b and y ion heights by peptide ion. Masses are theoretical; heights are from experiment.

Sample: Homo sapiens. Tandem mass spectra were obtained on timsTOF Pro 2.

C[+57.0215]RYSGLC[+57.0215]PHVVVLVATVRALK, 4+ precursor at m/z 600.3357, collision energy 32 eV
758.488, 100 = y(7)+
665.313, 98 = b(11)++
566.245, 85 = b(9)++
615.779, 56 = b(10)++
714.847, 48 = b(12)++
771.389, 43 = b(13)++
344.229, 24 = y(6)++
293.705, 24 = y(5)++
535.358, 22 = y(10)++
624.256, 20 = b(5)+
751.482, 19 = y(14)++
702.956, 19 = y(13)++
379.748, 19 = y(7)++
687.451, 18 = y(6)+
260.197, 15 = y(2)+
567.234, 15 = b(4)+
634.427, 15 = y(12)++
1168.778, 14 = y(11)+
586.404, 14 = y(5)+
856.442, 13 = b(15)++
1131.482, 13 = b(9)+
485.824, 13 = y(9)++
449.189, 12 = b(7)++
897.371, 12 = b(7)+
857.557, 11 = y(8)+
429.282, 11 = y(8)++
480.202, 11 = b(3)+
1069.709, 11 = y(10)+
737.340, 10 = b(6)+
820.924, 10 = b(14)++
970.641, 10 = y(9)+
487.335, 9 = y(4)+
1070.069, 9 = b(19)++
1267.846, 8 = y(12)+
584.892, 1 = y(11)++
831.498, 1 = y(15)++

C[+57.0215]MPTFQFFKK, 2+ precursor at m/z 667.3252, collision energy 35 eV
844.472, 100 = y(6)+
422.276, 97 = y(3)+
1042.572, 92 = y(8)+
292.078, 90 = b(2)+
945.519, 76 = y(7)+
697.403, 64 = y(5)+
275.208, 56 = y(2)+
569.345, 54 = y(4)+
1187.538, 50 = b(9)+
1173.613, 37 = y(9)+

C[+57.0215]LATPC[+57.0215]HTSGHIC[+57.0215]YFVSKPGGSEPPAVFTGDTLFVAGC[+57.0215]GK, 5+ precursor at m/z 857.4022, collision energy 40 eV
748.316, 100 = b(13)++
1166.027, 96 = b(21)++
613.298, 95 = y(12)++
1067.519, 94 = y(10)+
738.360, 91 = y(7)+
274.122, 88 = b(2)+
829.847, 84 = b(14)++
492.223, 82 = y(5)+
1060.479, 77 = b(18)++
933.459, 75 = y(18)++
851.444, 68 = y(8)+
1225.588, 59 = y(12)+
446.207, 57 = b(4)+
421.186, 49 = y(4)+
996.432, 45 = b(17)++
1274.064, 42 = b(23)++
1322.591, 36 = b(24)++
1124.541, 31 = y(11)+
686.832, 29 = y(13)++
868.937, 29 = y(17)++
1372.657, 26 = y(13)+
591.292, 18 = y(6)+
952.492, 15 = y(9)+

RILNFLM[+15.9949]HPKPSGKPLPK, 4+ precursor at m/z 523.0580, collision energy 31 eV
244.166, 100 = y(2)+
644.388, 48 = b(5)+
823.504, 47 = y(8)+
454.302, 43 = y(4)+
452.757, 43 = b(7)++
754.414, 37 = b(13)++
633.861, 37 = b(10)++
524.829, 34 = y(10)++
593.359, 34 = y(11)++
270.192, 34 = b(2)+
666.876, 32 = y(12)++
476.303, 30 = y(9)++
412.255, 29 = y(8)++
497.319, 29 = b(4)+
818.461, 28 = b(14)++
723.419, 27 = y(13)++
379.240, 27 = b(6)++
639.419, 27 = y(6)+
383.277, 26 = b(3)+
1048.651, 26 = y(10)+
682.387, 22 = b(11)++
725.903, 22 = b(12)++
726.451, 20 = y(7)+
904.507, 20 = b(7)+
1185.710, 20 = y(11)+
521.287, 19 = b(8)++
757.472, 18 = b(6)+
1266.714, 17 = b(10)+
582.397, 17 = y(5)+
951.599, 15 = y(9)+
866.988, 2 = b(15)++

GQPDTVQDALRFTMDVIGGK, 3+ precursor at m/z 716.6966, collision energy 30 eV
982.001, 100 = y(18)++
825.438, 57 = y(15)++
780.877, 47 = b(14)++
261.156, 35 = y(3)+
775.903, 31 = y(14)++
875.961, 29 = y(16)++
719.376, 28 = y(7)+
820.423, 26 = y(8)+

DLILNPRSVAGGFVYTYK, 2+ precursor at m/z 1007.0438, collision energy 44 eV
1008.584, 100 = b(9)+
574.287, 80 = y(4)+
455.286, 69 = b(4)+
1005.504, 69 = y(9)+
820.424, 61 = y(6)+
673.356, 39 = y(5)+
569.329, 39 = b(5)+
1340.732, 24 = b(13)+
310.176, 20 = y(2)+
342.202, 8 = b(3)+

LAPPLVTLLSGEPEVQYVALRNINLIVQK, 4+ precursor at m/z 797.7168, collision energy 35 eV
1063.602, 100 = y(18)++
1092.113, 94 = y(19)++
886.033, 85 = y(15)++
641.404, 83 = y(11)++
1062.656, 83 = b(11)+
591.386, 81 = b(6)+
492.318, 74 = b(5)+
805.518, 72 = b(8)+
918.602, 69 = b(9)+
999.081, 67 = y(17)++
690.938, 67 = y(12)++
772.470, 64 = y(13)++
950.554, 64 = y(16)++
1135.629, 63 = y(20)++
487.324, 52 = y(4)+
1192.171, 50 = y(21)++
692.434, 48 = b(7)+
836.499, 48 = y(14)++
1191.698, 39 = b(12)+

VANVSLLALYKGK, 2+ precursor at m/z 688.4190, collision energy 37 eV
992.614, 100 = y(9)+
792.498, 79 = y(7)+
679.414, 69 = y(6)+
285.156, 64 = b(3)+
905.582, 54 = y(8)+
608.377, 32 = y(5)+
471.256, 30 = b(5)+
495.293, 26 = y(4)+
697.424, 23 = b(7)+
332.229, 23 = y(3)+
1091.682, 23 = y(10)+
384.224, 21 = b(4)+
881.545, 20 = b(9)+
584.340, 15 = b(6)+
1276.762, 14 = y(12)+
768.461, 12 = b(8)+
204.134, 11 = y(2)+
1044.609, 10 = b(10)+
1205.725, 8 = y(11)+
1229.725, 6 = b(12)+
1172.704, 6 = b(11)+

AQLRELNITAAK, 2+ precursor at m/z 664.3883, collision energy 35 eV
825.458, 100 = b(7)+
938.542, 72 = b(8)+
1110.627, 64 = b(10)+
289.187, 39 = y(3)+
390.235, 31 = y(4)+
1039.589, 29 = b(9)+
1181.664, 28 = b(11)+
469.288, 23 = b(4)+
503.319, 22 = y(5)+
711.415, 22 = b(6)+
730.446, 19 = y(7)+
313.187, 18 = b(3)+
617.362, 18 = y(6)+
1128.674, 13 = y(10)+
859.488, 11 = y(8)+
1015.589, 10 = y(9)+
218.150, 9 = y(2)+
598.331, 8 = b(5)+

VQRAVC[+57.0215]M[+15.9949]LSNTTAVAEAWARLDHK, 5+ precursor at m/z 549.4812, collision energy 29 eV
683.865, 100 = y(12)++
638.810, 80 = b(11)++
498.772, 79 = y(8)++
588.287, 78 = b(10)++
284.172, 75 = y(2)+
563.294, 72 = y(9)++
531.265, 69 = b(9)++
487.749, 66 = b(8)++
598.812, 63 = y(10)++
648.346, 62 = y(11)++
455.272, 61 = b(4)+
784.913, 57 = y(14)++
714.372, 51 = b(6)+
1038.504, 48 = b(19)++
861.407, 46 = b(7)+
399.199, 44 = y(3)+
739.421, 44 = y(6)+
431.207, 42 = b(7)++
734.389, 42 = y(13)++
370.214, 41 = y(6)++
554.341, 39 = b(5)+
925.500, 38 = y(7)+
974.491, 38 = b(8)+
885.450, 36 = y(16)++
1175.566, 36 = b(10)+
668.384, 26 = y(5)+
1196.617, 21 = y(10)+
996.537, 15 = y(8)+
774.387, 6 = b(14)++

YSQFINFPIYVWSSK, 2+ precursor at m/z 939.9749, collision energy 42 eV
979.525, 100 = y(8)+
526.230, 80 = b(4)+
1240.636, 67 = y(10)+
769.388, 60 = y(6)+
639.314, 57 = b(5)+
606.325, 55 = y(5)+
507.256, 50 = y(4)+
379.161, 50 = b(3)+
753.357, 48 = b(6)+
900.425, 48 = b(7)+
1126.593, 39 = y(9)+
882.472, 28 = y(7)+
1353.720, 27 = y(11)+
321.177, 22 = y(3)+
234.145, 20 = y(2)+
1110.562, 19 = b(9)+
1558.773, 15 = b(12)+
251.103, 14 = b(2)+
1273.625, 14 = b(10)+
1500.789, 13 = y(12)+
997.478, 11 = b(8)+
1372.694, 10 = b(11)+

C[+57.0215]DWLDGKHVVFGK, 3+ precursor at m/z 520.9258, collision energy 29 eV
450.271, 100 = y(4)+
351.203, 76 = y(3)+
986.542, 52 = y(9)+
549.340, 50 = y(5)+
550.317, 49 = y(10)++
436.261, 48 = y(8)++
686.398, 45 = y(6)+
462.144, 38 = b(3)+
506.719, 37 = b(8)++
643.356, 37 = y(11)++
700.870, 37 = y(12)++
407.750, 36 = y(7)++
343.703, 34 = y(6)++
556.253, 33 = b(9)++
493.775, 29 = y(9)++
276.065, 27 = b(2)+
690.255, 26 = b(5)+
1012.431, 26 = b(8)+
814.493, 21 = y(7)+
871.515, 18 = y(8)+
1099.626, 17 = y(10)+
679.322, 7 = b(11)++
875.372, 3 = b(7)+

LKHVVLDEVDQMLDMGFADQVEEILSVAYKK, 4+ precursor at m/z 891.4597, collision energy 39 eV
509.308, 100 = y(4)+
934.536, 79 = b(8)+
1265.614, 76 = y(22)++
403.250, 74 = b(7)++
760.911, 71 = b(13)++
704.369, 71 = b(12)++
1143.051, 69 = b(20)++
467.771, 65 = b(8)++
883.944, 65 = b(15)++
912.455, 60 = b(16)++
1022.009, 56 = y(18)++
964.495, 54 = y(17)++
1208.100, 53 = y(21)++
574.819, 50 = b(10)++
478.314, 47 = b(4)+
703.898, 44 = y(12)++
898.975, 44 = y(16)++
761.412, 43 = y(13)++
1179.662, 43 = y(10)+
638.848, 42 = b(11)++
695.409, 41 = y(6)+
1144.071, 37 = y(20)++
805.493, 34 = b(7)+
1276.690, 34 = b(11)+
985.989, 29 = b(17)++
1078.551, 29 = y(19)++
808.493, 29 = y(7)+
1406.789, 29 = y(12)+
577.382, 27 = b(5)+
608.377, 27 = y(5)+
1148.631, 25 = b(10)+
870.464, 24 = y(15)++
921.577, 22 = y(8)+
1033.604, 22 = b(9)+
818.424, 21 = b(14)++
796.930, 15 = y(14)++
1079.021, 12 = b(19)++
517.306, 5 = b(9)++

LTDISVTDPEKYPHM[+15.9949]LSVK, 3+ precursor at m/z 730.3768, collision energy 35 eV
730.392, 100 = y(6)+
873.940, 64 = y(15)++
730.369, 61 = b(13)++
730.366, 54 = y(12)++
830.424, 44 = y(14)++
798.899, 39 = b(14)++
780.890, 37 = y(13)++
930.482, 36 = y(16)++
987.996, 34 = y(17)++
672.853, 33 = y(11)++
730.398, 31 = b(7)+
827.444, 29 = y(7)+
443.250, 29 = b(4)+
593.333, 27 = y(5)+
330.166, 27 = b(3)+
990.508, 27 = y(8)+
942.478, 25 = b(9)+
629.350, 24 = b(6)+
1038.520, 22 = y(18)++
845.425, 21 = b(8)+
530.282, 17 = b(5)+
1344.698, 10 = y(11)+